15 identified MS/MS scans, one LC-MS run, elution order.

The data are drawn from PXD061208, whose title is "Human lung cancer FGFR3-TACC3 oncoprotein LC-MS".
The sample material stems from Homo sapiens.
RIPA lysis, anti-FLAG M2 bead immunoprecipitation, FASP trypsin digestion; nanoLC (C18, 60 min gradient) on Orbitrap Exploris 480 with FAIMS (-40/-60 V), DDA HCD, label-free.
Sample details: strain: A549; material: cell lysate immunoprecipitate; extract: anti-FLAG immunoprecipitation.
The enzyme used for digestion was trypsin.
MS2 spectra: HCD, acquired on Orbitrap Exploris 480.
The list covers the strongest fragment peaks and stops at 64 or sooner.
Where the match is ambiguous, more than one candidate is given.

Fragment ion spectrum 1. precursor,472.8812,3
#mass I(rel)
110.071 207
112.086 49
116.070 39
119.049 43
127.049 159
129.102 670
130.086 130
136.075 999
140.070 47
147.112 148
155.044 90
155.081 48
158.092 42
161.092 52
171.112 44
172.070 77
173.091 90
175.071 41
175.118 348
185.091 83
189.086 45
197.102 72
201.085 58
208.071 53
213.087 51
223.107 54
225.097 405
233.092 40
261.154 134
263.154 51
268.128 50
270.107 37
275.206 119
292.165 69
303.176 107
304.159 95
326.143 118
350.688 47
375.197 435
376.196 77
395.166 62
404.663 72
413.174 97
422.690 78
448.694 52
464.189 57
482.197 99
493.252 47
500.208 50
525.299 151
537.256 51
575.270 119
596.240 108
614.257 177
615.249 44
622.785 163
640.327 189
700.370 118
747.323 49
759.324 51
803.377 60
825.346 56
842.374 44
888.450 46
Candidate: SHTSSNYDSYKK [near certain]
Interpreted peaks: 147.112 -> y1 | 275.206 -> y2 | 525.299 -> y4 | 263.154 -> y4(2+) | 640.327 -> y5 | 225.097 -> b2 | 326.143 -> b3 | 413.174 -> b4 | 500.208 -> b5 | 129.102 -> y1-H2O | 130.086 -> y1-NH3 | 395.166 -> b4-H2O | 482.197 -> b5-H2O | 596.240 -> b6-H2O | 197.102 -> a2 | 161.092 -> int TS-CO | 175.071 -> int SS | 189.086 -> int TS | 292.165 -> int YK | 110.071 -> immonium H | 136.075 -> immonium Y

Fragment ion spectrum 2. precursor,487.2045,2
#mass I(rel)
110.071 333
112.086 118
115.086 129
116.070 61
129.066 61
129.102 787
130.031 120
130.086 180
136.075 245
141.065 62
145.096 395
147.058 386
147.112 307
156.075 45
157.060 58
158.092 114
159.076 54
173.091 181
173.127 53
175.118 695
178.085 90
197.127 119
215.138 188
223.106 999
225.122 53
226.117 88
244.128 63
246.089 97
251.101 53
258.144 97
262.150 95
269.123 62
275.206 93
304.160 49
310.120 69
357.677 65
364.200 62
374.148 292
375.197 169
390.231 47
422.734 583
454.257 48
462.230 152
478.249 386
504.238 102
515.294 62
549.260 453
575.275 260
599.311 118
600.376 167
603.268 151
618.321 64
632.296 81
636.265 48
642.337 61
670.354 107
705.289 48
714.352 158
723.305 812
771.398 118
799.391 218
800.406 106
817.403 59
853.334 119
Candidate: SYC[+71.0371]SGTER [very likely]
Interpreted peaks: 175.118 -> y1 | 304.160 -> y2 | 462.230 -> y4 | 549.260 -> y5 | 723.305 -> y6 | 251.101 -> b2 | 158.092 -> y1-NH3 | 705.289 -> y6-H2O | 223.106 -> a2 | 112.086 -> immonium R-NH3 | 136.075 -> immonium Y

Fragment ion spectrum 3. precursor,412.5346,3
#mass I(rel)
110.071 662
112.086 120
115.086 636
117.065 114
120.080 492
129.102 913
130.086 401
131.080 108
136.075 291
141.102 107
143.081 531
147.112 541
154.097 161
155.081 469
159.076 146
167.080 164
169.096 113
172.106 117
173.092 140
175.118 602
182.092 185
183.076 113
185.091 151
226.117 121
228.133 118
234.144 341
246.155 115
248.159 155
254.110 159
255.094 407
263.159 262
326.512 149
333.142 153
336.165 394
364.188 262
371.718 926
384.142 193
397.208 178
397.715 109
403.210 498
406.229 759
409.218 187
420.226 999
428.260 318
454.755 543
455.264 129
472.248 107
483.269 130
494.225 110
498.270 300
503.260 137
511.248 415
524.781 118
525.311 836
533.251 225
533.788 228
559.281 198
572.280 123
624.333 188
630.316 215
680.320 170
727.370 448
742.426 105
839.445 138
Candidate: QAAEC[+71.0371]HPPVGR [very likely]
Interpreted peaks: 175.118 -> y1 | 428.260 -> y4 | 525.311 -> y5 | 263.159 -> y5(2+) | 182.092 -> b2-H2O | 183.076 -> b2-NH3 | 254.110 -> b3-NH3 | 494.225 -> b9-NH3(2+) | 172.106 -> a2 | 110.071 -> immonium H | 112.086 -> immonium R-NH3

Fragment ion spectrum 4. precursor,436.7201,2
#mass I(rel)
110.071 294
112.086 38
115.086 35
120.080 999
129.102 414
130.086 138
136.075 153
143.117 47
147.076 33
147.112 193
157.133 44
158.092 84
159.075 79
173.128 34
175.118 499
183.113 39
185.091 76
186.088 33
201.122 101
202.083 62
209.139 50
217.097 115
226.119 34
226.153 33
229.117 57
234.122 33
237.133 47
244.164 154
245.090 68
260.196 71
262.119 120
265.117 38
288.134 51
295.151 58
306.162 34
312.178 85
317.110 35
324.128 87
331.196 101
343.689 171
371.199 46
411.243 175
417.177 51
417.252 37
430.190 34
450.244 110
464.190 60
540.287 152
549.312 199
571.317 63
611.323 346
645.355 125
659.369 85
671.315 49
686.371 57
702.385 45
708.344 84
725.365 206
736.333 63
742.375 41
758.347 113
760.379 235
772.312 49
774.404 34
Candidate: DAHVQFR [very likely]
Interpreted peaks: 175.118 -> y1 | 450.244 -> y3 | 549.312 -> y4 | 686.371 -> y5 | 343.689 -> y5(2+) | 324.128 -> b3 | 158.092 -> y1-NH3 | 159.075 -> a2 | 110.071 -> immonium H | 112.086 -> immonium R-NH3 | 120.080 -> immonium F

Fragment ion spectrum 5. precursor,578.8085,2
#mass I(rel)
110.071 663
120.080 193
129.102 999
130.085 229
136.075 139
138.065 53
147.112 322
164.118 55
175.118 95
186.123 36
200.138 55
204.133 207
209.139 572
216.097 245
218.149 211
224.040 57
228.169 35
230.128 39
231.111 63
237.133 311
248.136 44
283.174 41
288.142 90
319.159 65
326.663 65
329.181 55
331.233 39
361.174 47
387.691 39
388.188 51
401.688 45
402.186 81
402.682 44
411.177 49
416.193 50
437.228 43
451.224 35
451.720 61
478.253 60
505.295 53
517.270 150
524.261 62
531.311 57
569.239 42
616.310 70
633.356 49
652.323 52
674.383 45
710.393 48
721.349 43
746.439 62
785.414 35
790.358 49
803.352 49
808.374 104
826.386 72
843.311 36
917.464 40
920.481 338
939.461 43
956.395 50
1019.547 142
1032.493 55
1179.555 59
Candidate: HVC[+71.0371]IQSSLAK [very likely]
Interpreted peaks: 147.112 -> y1 | 218.149 -> y2 | 331.233 -> y3 | 505.295 -> y5 | 633.356 -> y6 | 746.439 -> y7 | 920.481 -> y8 | 1019.547 -> y9 | 237.133 -> b2 | 411.177 -> b3 | 524.261 -> b4 | 652.323 -> b5 | 326.663 -> b5(2+) | 826.386 -> b7 | 939.461 -> b8 | 129.102 -> y1-H2O | 130.085 -> y1-NH3 | 200.138 -> y2-H2O | 721.349 -> b6-H2O | 361.174 -> b6-H2O(2+) | 808.374 -> b7-H2O | 209.139 -> a2 | 216.097 -> int QS | 329.181 -> int IQS | 416.193 -> int C[+71.0371]IQ | 110.071 -> immonium H

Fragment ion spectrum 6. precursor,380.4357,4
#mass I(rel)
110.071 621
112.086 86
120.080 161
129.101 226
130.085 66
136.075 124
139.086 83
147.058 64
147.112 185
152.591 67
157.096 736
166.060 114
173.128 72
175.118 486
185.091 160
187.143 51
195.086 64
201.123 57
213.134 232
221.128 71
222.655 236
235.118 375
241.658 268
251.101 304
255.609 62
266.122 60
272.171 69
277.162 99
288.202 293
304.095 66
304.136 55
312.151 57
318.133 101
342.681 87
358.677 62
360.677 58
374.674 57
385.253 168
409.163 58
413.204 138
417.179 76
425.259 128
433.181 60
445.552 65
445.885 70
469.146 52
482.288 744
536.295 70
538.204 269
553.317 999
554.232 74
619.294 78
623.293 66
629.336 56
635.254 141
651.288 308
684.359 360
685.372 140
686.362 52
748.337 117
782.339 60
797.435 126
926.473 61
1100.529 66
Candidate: SPPHC[+71.0371]ELMAGHLR [very likely]
Interpreted peaks: 175.118 -> y1 | 288.202 -> y2 | 425.259 -> y3 | 213.134 -> y3(2+) | 553.317 -> y5 | 277.162 -> y5(2+) | 684.359 -> y6 | 342.681 -> y6(2+) | 797.435 -> y7 | 926.473 -> y8 | 1100.529 -> y9 | 619.294 -> y10(2+) | 413.204 -> y10(3+) | 445.552 -> y11(3+) | 358.677 -> y12(4+) | 185.091 -> b2 | 536.295 -> y5-NH3 | 157.096 -> a2 | 195.086 -> int GH | 235.118 -> int PH | 266.122 -> int AGH | 304.095 -> int C[+71.0371]E | 409.163 -> int PHC[+71.0371] | 417.179 -> int C[+71.0371]EL | 538.204 -> int PHC[+71.0371]E | 635.254 -> int PPHC[+71.0371]E | 651.288 -> int PHC[+71.0371]EL | 748.337 -> int PPHC[+71.0371]EL | 110.071 -> immonium H | 112.086 -> immonium R-NH3 | 445.885 -> y11(3+) iso1

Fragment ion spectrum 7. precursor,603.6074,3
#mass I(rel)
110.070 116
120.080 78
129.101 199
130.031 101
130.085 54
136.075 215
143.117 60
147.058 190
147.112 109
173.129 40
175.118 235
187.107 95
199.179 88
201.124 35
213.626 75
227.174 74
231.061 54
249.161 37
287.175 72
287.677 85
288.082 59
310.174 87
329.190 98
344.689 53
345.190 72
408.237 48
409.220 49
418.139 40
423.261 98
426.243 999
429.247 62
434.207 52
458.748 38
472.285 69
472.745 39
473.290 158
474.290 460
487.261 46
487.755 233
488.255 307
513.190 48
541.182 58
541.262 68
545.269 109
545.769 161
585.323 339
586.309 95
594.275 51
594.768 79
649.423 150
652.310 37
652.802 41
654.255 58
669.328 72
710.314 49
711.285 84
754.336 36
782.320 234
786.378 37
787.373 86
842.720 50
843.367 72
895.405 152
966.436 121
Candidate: DC[+71.0371]NHLGALAC[+71.0371]QDPPGR [very likely]
Interpreted peaks: 175.118 -> y1 | 329.190 -> y3 | 426.243 -> y4 | 213.626 -> y4(2+) | 541.262 -> y5 | 669.328 -> y6 | 843.367 -> y7 | 541.182 -> b4 | 654.255 -> b5 | 711.285 -> b6 | 782.320 -> b7 | 895.405 -> b8 | 966.436 -> b9 | 409.220 -> y4-NH3 | 652.310 -> y6-NH3 | 418.139 -> int C[+71.0371]QD | 110.070 -> immonium H

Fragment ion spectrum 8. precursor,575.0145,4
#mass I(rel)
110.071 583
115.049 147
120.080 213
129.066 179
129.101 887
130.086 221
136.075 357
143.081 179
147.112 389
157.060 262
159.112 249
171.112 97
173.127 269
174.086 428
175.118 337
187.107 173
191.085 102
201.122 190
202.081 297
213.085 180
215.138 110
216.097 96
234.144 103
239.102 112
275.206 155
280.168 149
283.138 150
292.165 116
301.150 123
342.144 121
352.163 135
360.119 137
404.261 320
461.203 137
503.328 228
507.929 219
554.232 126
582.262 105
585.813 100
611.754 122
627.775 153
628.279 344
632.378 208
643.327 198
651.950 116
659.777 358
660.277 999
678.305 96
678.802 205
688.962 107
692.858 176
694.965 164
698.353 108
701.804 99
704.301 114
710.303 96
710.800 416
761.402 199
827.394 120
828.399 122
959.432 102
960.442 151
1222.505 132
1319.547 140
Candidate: SMHNVTHNLEEDEEEVTKR [very likely]
Interpreted peaks: 175.118 -> y1 | 404.261 -> y3 | 503.328 -> y4 | 632.378 -> y5 | 761.402 -> y6 | 461.203 -> b8(2+) | 582.262 -> b10(2+) | 704.301 -> b12(2+) | 191.085 -> a2 | 110.071 -> immonium H

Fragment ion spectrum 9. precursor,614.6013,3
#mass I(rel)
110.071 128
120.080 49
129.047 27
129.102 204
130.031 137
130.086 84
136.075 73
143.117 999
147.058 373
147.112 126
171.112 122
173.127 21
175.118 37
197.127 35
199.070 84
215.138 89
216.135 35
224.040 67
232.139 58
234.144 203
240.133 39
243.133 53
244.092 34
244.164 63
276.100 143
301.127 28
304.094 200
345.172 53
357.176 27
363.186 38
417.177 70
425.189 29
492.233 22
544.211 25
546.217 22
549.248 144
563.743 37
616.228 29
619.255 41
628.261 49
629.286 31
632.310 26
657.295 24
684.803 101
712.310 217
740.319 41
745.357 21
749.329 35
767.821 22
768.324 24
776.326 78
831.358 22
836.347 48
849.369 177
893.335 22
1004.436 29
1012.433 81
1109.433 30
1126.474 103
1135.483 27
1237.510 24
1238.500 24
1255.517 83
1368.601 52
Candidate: GIC[+71.0371]ELENYHYGEESK [very likely]
Interpreted peaks: 147.112 -> y1 | 234.144 -> y2 | 363.186 -> y3 | 492.233 -> y4 | 549.248 -> y5 | 712.310 -> y6 | 849.369 -> y7 | 425.189 -> y7(2+) | 1012.433 -> y8 | 1126.474 -> y9 | 563.743 -> y9(2+) | 1255.517 -> y10 | 628.261 -> y10(2+) | 1368.601 -> y11 | 684.803 -> y11(2+) | 749.329 -> y12(2+) | 836.347 -> y13(2+) | 171.112 -> b2 | 129.102 -> y1-H2O | 130.086 -> y1-NH3 | 216.135 -> y2-H2O | 345.172 -> y3-H2O | 831.358 -> y7-H2O | 1237.510 -> y10-H2O | 1238.500 -> y10-NH3 | 619.255 -> y10-H2O(2+) | 143.117 -> a2 | 215.138 -> int EL-CO | 243.133 -> int EL | 244.092 -> int EN | 276.100 -> int C[+71.0371]E-CO | 301.127 -> int YH | 304.094 -> int C[+71.0371]E | 357.176 -> int LEN | 417.177 -> int IC[+71.0371]E | 544.211 -> int ENYH | 546.217 -> int C[+71.0371]ELE | 110.071 -> immonium H | 136.075 -> immonium Y

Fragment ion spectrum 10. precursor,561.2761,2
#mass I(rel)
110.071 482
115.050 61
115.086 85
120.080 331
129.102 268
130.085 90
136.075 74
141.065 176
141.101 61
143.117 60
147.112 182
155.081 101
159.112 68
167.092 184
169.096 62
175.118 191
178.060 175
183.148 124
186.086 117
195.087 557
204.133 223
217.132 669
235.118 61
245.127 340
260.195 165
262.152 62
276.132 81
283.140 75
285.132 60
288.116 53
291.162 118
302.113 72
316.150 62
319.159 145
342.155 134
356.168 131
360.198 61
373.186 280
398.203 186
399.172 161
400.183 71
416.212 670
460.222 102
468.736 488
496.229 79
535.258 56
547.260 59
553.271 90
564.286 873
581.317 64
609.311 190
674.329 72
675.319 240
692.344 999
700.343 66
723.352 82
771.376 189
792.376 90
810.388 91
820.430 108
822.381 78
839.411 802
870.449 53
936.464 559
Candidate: GGAPFQFGGQR [near certain]
Interpreted peaks: 175.118 -> y1 | 360.198 -> y3 | 564.286 -> y5 | 692.344 -> y6 | 839.411 -> y7 | 936.464 -> y8 | 468.736 -> y8(2+) | 115.050 -> b2 | 186.086 -> b3 | 283.140 -> b4 | 547.260 -> y5-NH3 | 675.319 -> y6-NH3 | 822.381 -> y7-NH3 | 460.222 -> y8-NH3(2+) | 373.186 -> int PFQ | 120.080 -> immonium F
Another precursor seems to contribute: GHFGPINSVAFHPDGK (3+), giving 147.112 -> y1 | 195.087 -> b2 | 204.133 -> y2 | 319.159 -> y3 | 342.155 -> b3 | 416.212 -> y4 | 496.229 -> b5 | 553.271 -> y5 | 609.311 -> b6 | 700.343 -> y6 | 723.352 -> b7 | 771.376 -> y7 | 810.388 -> b8

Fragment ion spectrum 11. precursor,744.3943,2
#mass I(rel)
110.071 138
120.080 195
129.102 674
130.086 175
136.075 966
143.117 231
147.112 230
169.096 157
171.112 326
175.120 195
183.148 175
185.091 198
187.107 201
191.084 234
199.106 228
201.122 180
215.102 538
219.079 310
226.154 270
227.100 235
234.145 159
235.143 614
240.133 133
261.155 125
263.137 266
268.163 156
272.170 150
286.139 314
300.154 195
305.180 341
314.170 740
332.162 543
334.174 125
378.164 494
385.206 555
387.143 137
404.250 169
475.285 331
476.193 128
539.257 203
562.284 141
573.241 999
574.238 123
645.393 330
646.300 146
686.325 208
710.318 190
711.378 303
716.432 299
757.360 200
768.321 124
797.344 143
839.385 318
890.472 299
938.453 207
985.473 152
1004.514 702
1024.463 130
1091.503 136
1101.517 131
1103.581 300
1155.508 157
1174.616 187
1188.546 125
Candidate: VDVAVNC[+71.0371]AGIAVASK [very likely]
Interpreted peaks: 147.112 -> y1 | 234.145 -> y2 | 305.180 -> y3 | 404.250 -> y4 | 475.285 -> y5 | 645.393 -> y7 | 716.432 -> y8 | 890.472 -> y9 | 1004.514 -> y10 | 1103.581 -> y11 | 1174.616 -> y12 | 215.102 -> b2 | 314.170 -> b3 | 385.206 -> b4 | 129.102 -> y1-H2O | 130.086 -> y1-NH3 | 187.107 -> a2 | 286.139 -> int DVA

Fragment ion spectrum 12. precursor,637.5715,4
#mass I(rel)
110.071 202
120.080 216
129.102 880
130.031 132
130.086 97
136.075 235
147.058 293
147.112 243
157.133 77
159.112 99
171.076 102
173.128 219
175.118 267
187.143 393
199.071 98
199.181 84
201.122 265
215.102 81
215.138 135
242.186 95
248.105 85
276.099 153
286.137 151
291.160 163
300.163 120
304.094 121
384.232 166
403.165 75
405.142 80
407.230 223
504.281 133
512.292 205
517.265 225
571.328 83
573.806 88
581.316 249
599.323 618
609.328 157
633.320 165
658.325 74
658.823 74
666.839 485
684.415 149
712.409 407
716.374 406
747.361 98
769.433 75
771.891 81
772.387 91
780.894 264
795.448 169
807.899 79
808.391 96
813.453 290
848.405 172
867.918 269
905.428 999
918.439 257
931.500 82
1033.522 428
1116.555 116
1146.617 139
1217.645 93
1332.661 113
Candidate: RQVQSLTC[+71.0371]EVDALKGTNESLER [very likely]
Interpreted peaks: 175.118 -> y1 | 504.281 -> y4 | 633.320 -> y5 | 747.361 -> y6 | 848.405 -> y7 | 905.428 -> y8 | 1033.522 -> y9 | 517.265 -> y9(2+) | 1146.617 -> y10 | 573.806 -> y10(2+) | 1217.645 -> y11 | 609.328 -> y11(2+) | 1332.661 -> y12 | 666.839 -> y12(2+) | 716.374 -> y13(2+) | 780.894 -> y14(2+) | 867.918 -> y15(2+) | 918.439 -> y16(2+) | 384.232 -> b3 | 512.292 -> b4 | 599.323 -> b5 | 300.163 -> b5(2+) | 712.409 -> b6 | 813.453 -> b7 | 407.230 -> b7(2+) | 658.325 -> y12-NH3(2+) | 771.891 -> y14-H2O(2+) | 772.387 -> y14-NH3(2+) | 581.316 -> b5-H2O | 291.160 -> b5-H2O(2+) | 795.448 -> b7-H2O | 571.328 -> a5 | 684.415 -> a6 | 173.128 -> int SL-CO | 187.143 -> int LT-CO | 201.122 -> int SL | 215.102 -> int VD | 215.138 -> int LT | 242.186 -> int LK | 248.105 -> int TC[+71.0371]-CO | 276.099 -> int TC[+71.0371] | 286.137 -> int VDA | 304.094 -> int C[+71.0371]E | 403.165 -> int C[+71.0371]EV | 405.142 -> int TC[+71.0371]E | 658.823 -> y12-NH3(2+) iso1

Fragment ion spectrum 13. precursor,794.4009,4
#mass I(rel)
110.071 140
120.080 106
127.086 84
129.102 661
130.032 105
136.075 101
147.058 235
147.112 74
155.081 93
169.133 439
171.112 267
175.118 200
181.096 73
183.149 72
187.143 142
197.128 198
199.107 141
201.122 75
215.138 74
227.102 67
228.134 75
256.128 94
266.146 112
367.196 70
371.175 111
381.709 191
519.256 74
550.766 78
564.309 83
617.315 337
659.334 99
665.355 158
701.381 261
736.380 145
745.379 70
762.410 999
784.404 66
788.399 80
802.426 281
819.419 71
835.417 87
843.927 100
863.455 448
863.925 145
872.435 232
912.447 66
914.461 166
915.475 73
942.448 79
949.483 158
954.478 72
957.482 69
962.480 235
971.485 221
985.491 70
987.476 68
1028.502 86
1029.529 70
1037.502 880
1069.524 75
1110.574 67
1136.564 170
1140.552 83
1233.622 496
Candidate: KVSGTLDTPEKTVDSQGPTPVC[+71.0371]TPTFLER [very likely]
Interpreted peaks: 175.118 -> y1 | 564.309 -> y4 | 665.355 -> y5 | 762.410 -> y6 | 381.709 -> y6(2+) | 863.455 -> y7 | 1037.502 -> y8 | 519.256 -> y8(2+) | 1136.564 -> y9 | 1233.622 -> y10 | 617.315 -> y10(2+) | 701.381 -> b7 | 802.426 -> b8 | 736.380 -> b14(2+) | 843.927 -> b16(2+) | 872.435 -> b17(2+) | 971.485 -> b19(2+) | 745.379 -> y6-NH3 | 228.134 -> b5-H2O(2+) | 835.417 -> b16-NH3(2+) | 863.925 -> b17-NH3(2+) | 912.447 -> b18-NH3(2+) | 962.480 -> b19-H2O(2+) | 127.086 -> int GP-CO | 155.081 -> int GP | 169.133 -> int PV-CO | 171.112 -> int TP-CO | 181.096 -> int TP-H2O | 187.143 -> int TL-CO | 197.128 -> int PV | 199.107 -> int TP | 201.122 -> int TV | 215.138 -> int TL | 227.102 -> int PE | 256.128 -> int GPT | 371.175 -> int PVC[+71.0371] | 120.080 -> immonium F

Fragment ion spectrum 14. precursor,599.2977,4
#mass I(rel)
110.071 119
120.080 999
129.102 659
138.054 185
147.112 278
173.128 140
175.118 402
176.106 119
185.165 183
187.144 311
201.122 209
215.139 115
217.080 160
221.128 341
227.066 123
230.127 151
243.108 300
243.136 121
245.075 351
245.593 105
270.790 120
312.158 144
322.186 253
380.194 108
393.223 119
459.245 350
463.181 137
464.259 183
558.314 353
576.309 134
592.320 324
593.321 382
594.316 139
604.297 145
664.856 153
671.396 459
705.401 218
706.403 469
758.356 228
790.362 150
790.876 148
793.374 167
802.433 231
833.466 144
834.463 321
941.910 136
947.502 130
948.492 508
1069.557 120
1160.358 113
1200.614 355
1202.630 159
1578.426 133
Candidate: EDIVDTM(+15.99)VFKPSDVMLVHFR [very likely]
Interpreted peaks: 175.118 -> y1 | 322.186 -> y2 | 459.245 -> y3 | 230.127 -> y3(2+) | 558.314 -> y4 | 671.396 -> y5 | 802.433 -> y6 | 1200.614 -> y10 | 664.856 -> y11(2+) | 245.075 -> b2 | 227.066 -> b2-H2O | 217.080 -> a2 | 463.181 -> int VDTM(+15.99) | 110.071 -> immonium H | 120.080 -> immonium F

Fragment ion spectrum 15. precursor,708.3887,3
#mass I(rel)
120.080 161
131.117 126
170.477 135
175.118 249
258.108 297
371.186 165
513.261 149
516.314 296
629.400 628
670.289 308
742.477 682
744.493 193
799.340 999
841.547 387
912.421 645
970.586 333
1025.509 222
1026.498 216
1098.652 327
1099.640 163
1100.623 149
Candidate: C[+71.0371]HSSALELLQEVIIVLER [very likely]
Interpreted peaks: 175.118 -> y1 | 516.314 -> y4 | 629.400 -> y5 | 742.477 -> y6 | 841.547 -> y7 | 970.586 -> y8 | 1098.652 -> y9 | 670.289 -> b6 | 799.340 -> b7 | 912.421 -> b8 | 1025.509 -> b9 | 513.261 -> b9(2+) | 258.108 -> int QE